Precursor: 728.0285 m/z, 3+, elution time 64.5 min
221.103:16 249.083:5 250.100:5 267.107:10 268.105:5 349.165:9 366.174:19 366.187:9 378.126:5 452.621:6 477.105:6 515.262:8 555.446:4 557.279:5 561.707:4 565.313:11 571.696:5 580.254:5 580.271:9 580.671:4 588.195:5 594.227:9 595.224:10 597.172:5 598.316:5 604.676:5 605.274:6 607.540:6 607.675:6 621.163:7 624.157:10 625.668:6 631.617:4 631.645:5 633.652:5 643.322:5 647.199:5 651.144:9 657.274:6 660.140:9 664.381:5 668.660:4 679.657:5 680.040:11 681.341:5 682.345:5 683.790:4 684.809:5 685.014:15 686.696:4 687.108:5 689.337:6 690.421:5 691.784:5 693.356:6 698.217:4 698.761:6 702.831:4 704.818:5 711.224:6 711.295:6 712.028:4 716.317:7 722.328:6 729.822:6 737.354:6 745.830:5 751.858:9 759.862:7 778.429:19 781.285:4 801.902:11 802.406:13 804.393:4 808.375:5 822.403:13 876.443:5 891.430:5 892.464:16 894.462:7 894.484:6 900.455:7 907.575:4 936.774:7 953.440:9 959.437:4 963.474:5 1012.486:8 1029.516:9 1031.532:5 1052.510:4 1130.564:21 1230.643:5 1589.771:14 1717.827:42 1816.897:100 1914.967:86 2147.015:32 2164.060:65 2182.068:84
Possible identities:
1. EHVVDLEMVTHNNVLNYR (high)
Mods: none
Monoisotopic mass: 2181.0637 Da
Intensity explained: 43%
Bond coverage: 14 of 17
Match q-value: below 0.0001
Neutral mass: 2181.064 Da
Order not fixed by the main ion series: L15-R18
Matched peaks:
267.107 b2+
366.174 b3+
515.262 y8++
557.279 y9-NH3++
565.313 y4+
580.271 b5+
664.381 y5+
685.014 y17+++
693.356 b6+
702.831 b12++
759.862 b13++
778.429 y6+
801.902 y13++
802.406 y13++ iso1
804.393 b7-H2O+
822.403 b7+
892.464 y7+
900.455 y15-NH3++
953.440 b8+
1012.486 y8-NH3+
1029.516 y8+
1052.510 b9+
1130.564 y9+
1717.827 y14+
1816.897 y15+
2182.068 precursor+

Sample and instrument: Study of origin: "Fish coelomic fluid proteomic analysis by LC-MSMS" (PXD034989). Proteolysis: trypsin. Instrument for these spectra: timsTOF Pro.